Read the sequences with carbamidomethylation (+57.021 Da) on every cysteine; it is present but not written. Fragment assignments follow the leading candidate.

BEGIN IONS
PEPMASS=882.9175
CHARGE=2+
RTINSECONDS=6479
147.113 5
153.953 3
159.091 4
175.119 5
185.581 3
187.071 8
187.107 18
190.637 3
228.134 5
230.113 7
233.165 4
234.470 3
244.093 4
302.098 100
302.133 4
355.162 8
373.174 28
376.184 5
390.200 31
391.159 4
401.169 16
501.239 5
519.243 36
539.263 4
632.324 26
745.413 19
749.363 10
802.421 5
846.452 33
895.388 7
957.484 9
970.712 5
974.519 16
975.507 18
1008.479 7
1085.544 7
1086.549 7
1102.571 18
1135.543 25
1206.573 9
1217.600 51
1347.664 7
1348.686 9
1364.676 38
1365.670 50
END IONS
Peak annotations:
y1 +K: 147.113
y4 +GGE: 390.200
y5 +E: 519.243
y6 +I: 632.324
y7 +L: 745.413
y8 +T: 846.452
y9 +Q: 974.519
y10 +Q: 1102.571
y11 +D: 1217.600
y12 +F: 1364.676
b2 +AD: 187.071
b3 +D: 302.098
b4 +V: 401.169
y4-NH3: 373.174
y5-H2O: 501.239
y9-NH3: 957.484
y10-NH3: 1085.544
y12-NH3: 1347.664
int(QT): 230.113
int(DQ): 244.093
int(FDQ): 391.159
y10-NH3 M+1: 1086.549
y12 M+1: 1365.670
Possible identities: {"ADDVFDQQTLIEGGEK": "99%"}
Modifications: none
Chemical formula: C75H117N19O30
Calculated monoisotopic mass: 1763.8214 Da
Share of listed intensity explained: 76%
Bonds covered: 12 of 15
From protein: Bacterial surface antigen (Bd2495, Q6MKB1)

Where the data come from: Conditions of this sample: organism: Bdellovibrio bacteriovorus; material: cells; extract: whole cell extract; method: Q Exactive, HCD, 120 min gradient. For digestion, trypsin was used. Fragmentation = HCD.